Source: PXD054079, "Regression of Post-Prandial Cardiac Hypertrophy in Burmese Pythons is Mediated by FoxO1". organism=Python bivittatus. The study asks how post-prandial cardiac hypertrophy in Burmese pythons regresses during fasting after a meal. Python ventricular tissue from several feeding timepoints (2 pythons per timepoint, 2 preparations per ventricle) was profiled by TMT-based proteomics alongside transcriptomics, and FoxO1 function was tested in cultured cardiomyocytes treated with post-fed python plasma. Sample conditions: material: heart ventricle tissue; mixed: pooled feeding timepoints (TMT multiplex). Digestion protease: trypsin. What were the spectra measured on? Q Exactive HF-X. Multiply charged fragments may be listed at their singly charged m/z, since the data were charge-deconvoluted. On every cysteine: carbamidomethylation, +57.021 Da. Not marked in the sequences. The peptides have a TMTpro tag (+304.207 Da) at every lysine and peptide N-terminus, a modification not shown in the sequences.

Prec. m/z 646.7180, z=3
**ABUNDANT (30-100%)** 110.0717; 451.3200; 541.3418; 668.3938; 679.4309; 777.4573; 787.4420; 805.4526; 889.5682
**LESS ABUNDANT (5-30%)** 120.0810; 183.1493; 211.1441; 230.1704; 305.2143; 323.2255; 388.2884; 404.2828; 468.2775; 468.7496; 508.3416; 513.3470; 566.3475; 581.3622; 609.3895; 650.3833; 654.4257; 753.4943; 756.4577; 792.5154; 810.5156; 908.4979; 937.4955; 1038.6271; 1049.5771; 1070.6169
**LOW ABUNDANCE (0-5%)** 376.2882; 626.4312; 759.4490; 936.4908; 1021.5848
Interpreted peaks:
| m/z | ion |
|---|---|
| 110.07 | immonium H |
| 183.15 | int LP-28 |
| 211.14 | int LP |
| 305.21 | cleaved tag |
| 451.32 | y1 |
| 468.28 | b1 |
| 468.75 | b5^2+ |
| 566.35 | y2 |
| 581.36 | b2 |
| 650.38 | b3-18 |
| 668.39 | b3 |
| 679.43 | y3 |
| 777.46 | a4 |
| 787.44 | b4-18 |
| 792.52 | y4 |
| 805.45 | b4 |
| 889.57 | y5 |
| 908.50 | a5 |
| 936.49 | b5 |
| 1021.58 | a6 |
| 1049.58 | b6 |
Peptide candidates: {"YISHMLPLLDK": "very high, 99%"}
Formula: C78[13C]14H150N16[15N]4O22S
Calculated monoisotopic mass: 1937.1305 Da
Organism: Python bivittatus
Neutral mass: 1937.132 Da
Order not fixed by the main ion series: none